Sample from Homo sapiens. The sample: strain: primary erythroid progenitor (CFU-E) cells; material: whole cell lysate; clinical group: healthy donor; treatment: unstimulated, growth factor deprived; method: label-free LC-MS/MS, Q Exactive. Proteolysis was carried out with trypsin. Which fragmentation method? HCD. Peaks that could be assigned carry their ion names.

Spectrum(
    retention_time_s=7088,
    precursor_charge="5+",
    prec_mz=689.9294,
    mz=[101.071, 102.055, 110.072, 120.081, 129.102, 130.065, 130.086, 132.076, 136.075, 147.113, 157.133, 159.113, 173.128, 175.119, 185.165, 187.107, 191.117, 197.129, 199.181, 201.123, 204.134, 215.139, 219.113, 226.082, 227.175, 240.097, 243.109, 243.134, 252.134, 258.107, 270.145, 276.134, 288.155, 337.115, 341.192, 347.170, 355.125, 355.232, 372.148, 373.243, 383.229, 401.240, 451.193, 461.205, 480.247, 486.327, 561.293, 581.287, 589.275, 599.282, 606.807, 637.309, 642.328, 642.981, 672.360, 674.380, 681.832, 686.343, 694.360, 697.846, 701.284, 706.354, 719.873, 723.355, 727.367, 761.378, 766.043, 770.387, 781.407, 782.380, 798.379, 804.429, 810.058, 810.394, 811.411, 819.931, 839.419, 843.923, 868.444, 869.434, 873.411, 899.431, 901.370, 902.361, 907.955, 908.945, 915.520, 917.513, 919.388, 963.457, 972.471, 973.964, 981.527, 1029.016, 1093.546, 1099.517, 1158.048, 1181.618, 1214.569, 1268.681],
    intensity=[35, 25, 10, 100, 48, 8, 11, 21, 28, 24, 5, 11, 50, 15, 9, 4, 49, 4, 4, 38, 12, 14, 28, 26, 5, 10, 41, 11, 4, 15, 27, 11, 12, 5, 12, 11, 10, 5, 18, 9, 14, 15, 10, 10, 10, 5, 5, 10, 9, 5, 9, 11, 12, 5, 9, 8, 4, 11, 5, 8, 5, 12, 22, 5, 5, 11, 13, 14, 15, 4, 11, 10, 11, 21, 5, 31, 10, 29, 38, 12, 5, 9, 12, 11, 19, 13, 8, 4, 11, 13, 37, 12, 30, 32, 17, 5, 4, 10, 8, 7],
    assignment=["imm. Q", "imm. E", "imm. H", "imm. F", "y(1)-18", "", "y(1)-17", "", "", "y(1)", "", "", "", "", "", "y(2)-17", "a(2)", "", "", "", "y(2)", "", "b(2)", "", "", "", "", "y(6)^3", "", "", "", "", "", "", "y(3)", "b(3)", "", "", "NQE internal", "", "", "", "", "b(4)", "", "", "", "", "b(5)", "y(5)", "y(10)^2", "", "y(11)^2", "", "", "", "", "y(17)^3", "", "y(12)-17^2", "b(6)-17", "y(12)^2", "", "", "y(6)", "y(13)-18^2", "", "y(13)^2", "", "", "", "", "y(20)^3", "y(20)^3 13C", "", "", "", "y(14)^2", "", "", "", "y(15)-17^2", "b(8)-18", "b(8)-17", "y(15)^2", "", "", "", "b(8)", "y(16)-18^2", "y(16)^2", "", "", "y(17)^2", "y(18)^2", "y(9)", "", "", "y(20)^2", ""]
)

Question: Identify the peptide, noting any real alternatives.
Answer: AFQNQENSVNQEIEQFQQAIEKDKEEHGK (confidence 0.99)

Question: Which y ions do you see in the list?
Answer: y1, y2, y3, y5, y6, y9, y10, y11, y12, y13, y14, y15, y16, y17, y18 and y20.

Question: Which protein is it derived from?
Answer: Structural maintenance of chromosomes protein 6 (SMC6, Q96SB8), residues 419 to 447.

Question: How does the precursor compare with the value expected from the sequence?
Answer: m/z (calc) = 689.9309; error = -2.2 ppm.

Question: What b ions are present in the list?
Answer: b2, b3, b4, b5 and b8.